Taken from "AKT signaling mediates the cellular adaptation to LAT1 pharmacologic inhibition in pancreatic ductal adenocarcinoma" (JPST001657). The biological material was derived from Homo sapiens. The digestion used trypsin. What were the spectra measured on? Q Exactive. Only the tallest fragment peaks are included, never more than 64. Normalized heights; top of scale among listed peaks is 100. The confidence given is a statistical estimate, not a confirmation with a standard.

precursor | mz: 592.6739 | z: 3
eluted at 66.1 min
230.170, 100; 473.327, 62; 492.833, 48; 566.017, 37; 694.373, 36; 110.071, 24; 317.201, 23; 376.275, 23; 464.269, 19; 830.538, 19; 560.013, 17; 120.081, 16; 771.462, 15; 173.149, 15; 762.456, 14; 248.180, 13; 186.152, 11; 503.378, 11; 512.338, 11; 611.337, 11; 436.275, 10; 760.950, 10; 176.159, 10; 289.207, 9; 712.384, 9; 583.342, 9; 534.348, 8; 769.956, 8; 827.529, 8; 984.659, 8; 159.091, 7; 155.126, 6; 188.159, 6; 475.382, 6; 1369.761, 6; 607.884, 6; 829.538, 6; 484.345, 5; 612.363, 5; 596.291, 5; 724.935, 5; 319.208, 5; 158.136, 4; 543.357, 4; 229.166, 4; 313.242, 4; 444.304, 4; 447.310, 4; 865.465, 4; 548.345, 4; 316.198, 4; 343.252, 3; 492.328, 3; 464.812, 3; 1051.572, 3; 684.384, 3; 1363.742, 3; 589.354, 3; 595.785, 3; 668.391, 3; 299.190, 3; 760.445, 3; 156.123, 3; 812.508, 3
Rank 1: [TMT6plex]-SFFT[Phospho]PGK[TMT6plex]PK[TMT6plex]
Estimated probability: 0.99
Modifications: a TMT 6/10/11-plex tag on the N-terminus, phosphorylation on T4, a TMT 6/10/11-plex tag on K7 and a TMT 6/10/11-plex tag on K9; Elemental formula: C73[13C]12H134N14[15N]3O21P; Backbone bonds with an ion: 7 of 8; Protein match: Sister chromatid cohesion protein PDS5 homolog B (PDS5B, Q9NTI5); Residues: 1118-1126; Organism: Homo sapiens; Neutral mass: 1775.000 Da
What each peak is: 376.275 -> y1 +K[TMT6plex], 473.327 -> y2 +P, 444.304 -> y4^2+ +GK[TMT6plex], 984.659 -> y5 +P, 492.833 -> y5^2+, 583.342 -> y6^2+ +T[Phospho], 317.201 -> b1 +[TMT6plex]-S, 464.269 -> b2 +F, 611.337 -> b3 +F, 534.348 -> y6-H3PO4^2+, 607.884 -> y7-H3PO4^2+, 694.373 -> b4-H3PO4, 289.207 -> a1, 436.275 -> a2, 560.013 -> prec-H3PO4^3+, 512.338 -> int(PGK[TMT6plex]), 120.081 -> Imm-F, 230.170 -> whole tag